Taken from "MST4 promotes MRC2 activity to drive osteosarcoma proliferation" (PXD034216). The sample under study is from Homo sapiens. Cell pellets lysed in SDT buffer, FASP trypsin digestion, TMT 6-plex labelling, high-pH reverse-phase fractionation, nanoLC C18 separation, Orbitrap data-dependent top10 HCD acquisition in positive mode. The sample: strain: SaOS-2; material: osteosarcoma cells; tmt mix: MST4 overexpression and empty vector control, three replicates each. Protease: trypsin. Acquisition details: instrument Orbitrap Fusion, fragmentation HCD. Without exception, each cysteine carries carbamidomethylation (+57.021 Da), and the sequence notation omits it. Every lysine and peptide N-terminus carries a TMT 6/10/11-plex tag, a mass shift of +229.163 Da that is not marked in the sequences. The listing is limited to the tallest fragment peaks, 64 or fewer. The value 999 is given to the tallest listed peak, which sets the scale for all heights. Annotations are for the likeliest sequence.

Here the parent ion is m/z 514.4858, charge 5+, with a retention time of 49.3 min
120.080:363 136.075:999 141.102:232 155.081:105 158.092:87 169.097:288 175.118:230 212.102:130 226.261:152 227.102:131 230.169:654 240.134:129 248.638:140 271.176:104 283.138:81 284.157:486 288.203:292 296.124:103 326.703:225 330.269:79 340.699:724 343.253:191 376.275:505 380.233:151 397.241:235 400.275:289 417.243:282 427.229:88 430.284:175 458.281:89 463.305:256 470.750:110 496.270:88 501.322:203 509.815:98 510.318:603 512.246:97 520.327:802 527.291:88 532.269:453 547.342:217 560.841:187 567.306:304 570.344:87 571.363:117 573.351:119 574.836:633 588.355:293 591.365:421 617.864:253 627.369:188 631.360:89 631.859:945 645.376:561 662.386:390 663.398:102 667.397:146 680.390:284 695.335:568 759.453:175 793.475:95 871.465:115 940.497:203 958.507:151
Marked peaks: {"376.28": "y1+", "463.31": "y2+", "520.33": "y3+", "591.37": "y4+", "759.45": "y6+", "380.23": "y6++", "343.25": "b1+", "430.28": "b2+", "501.32": "b3+", "588.36": "b4+", "645.38": "b5+", "871.47": "b7+", "958.51": "b8+", "573.35": "y4-H2O+", "570.34": "b4-H2O+", "627.37": "b5-H2O+", "940.50": "b8-H2O+", "212.10": "internal GGP", "240.13": "internal AAP", "283.14": "internal PGGA", "230.17": "tag ion"}
Best hit: ISASGPESLLGGPGGASAAPAAGSK
Probability correct: 99%
Formula: C105[13C]8H188N28[15N]2O37; Monoisotopic mass: 2567.3961 Da; Precursor error: -1.3 ppm; Share of listed intensity explained: 33%; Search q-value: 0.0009; From protein: Inner nuclear membrane protein Man1 (LEMD3, Q9Y2U8); Position in protein: 110-134; Species: Homo sapiens; Neutral mass: 2567.393 Da; Order not fixed by the main ion series: P6-E7, L9-A19, P20-A21